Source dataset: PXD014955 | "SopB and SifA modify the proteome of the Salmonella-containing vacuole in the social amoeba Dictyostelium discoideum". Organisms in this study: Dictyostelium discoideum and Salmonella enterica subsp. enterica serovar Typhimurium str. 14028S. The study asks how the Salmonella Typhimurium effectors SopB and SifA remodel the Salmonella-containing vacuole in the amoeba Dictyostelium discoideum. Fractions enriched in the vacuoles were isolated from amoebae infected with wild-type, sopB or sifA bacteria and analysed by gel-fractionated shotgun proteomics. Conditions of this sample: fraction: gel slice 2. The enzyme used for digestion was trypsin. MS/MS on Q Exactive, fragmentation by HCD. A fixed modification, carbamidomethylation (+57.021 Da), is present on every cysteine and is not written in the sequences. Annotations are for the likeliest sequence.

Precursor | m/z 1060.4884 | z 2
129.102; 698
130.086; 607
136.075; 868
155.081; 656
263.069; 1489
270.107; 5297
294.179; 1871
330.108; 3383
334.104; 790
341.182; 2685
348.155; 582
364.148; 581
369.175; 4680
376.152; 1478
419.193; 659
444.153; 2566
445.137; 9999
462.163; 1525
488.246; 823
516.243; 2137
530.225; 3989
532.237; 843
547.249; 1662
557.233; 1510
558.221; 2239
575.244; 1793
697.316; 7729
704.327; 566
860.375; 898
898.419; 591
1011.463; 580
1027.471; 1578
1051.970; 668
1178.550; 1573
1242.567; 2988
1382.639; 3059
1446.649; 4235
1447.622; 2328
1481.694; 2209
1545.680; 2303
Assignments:
* 294.18 = y2 +FK
* 1027.47 = y8
* 1242.57 = y10 +SQ
* 1446.65 = y12 +GF
* 462.16 = b4
* 575.24 = b5 +I
* 129.10 = y1-18
* 130.09 = y1-17
* 330.11 = b3-17
* 444.15 = b4-18
* 445.14 = b4-17
* 557.23 = b5-18
* 558.22 = b5-17
* 547.25 = a5
* 1051.97 = prec-17^2
* 263.07 = internal M[Oxidation]D
* 334.10 = internal AM[Oxidation]D
* 348.16 = internal M[Oxidation]SI
* 376.15 = internal M[Oxidation]DI
Top candidate: QAM[Oxidation]DIVGFSQEEQM[Oxidation]SIFK
Certainty: high
Modifications: oxidation on M3 and oxidation on M14 | Formula: C91H142N22O32S2 | Calculated mass: 2118.9602 Da | Precursor mass error: +1.0 ppm | Intensity explained: 48% | Bonds covered: 6 of 17 | Protein match: Myosin-2 heavy chain (mhcA, P08799) | Residues: 329-346 | Precursor neutral mass: 2118.962 Da | Residues the ladder does not order: Q1-D4, G7-F8, S9-Q10, E11-I16, F17-K18